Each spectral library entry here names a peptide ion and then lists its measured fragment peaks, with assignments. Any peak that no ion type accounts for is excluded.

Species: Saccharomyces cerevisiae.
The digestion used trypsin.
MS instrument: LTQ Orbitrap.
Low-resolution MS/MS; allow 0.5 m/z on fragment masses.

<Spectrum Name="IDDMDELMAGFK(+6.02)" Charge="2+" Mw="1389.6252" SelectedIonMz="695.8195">
<peaks>
<pt mz="229.15" intensity="99" ion="b2"/>
<pt mz="344.21" intensity="228" ion="b3"/>
<pt mz="572.16" intensity="128" ion="b5-H2O"/>
<pt mz="590.13" intensity="259" ion="b5"/>
<pt mz="672.49" intensity="406" ion="y6"/>
<pt mz="686.86" intensity="259" ion="prec-H2O++"/>
<pt mz="719.34" intensity="97" ion="b6"/>
<pt mz="801.44" intensity="470" ion="y7"/>
<pt mz="916.36" intensity="1000" ion="y8"/>
<pt mz="1047.44" intensity="303" ion="y9"/>
<pt mz="1162.38" intensity="864" ion="y10"/>
<pt mz="1277.48" intensity="244" ion="y11"/>
</peaks>
</Spectrum>
Conf.: 0.99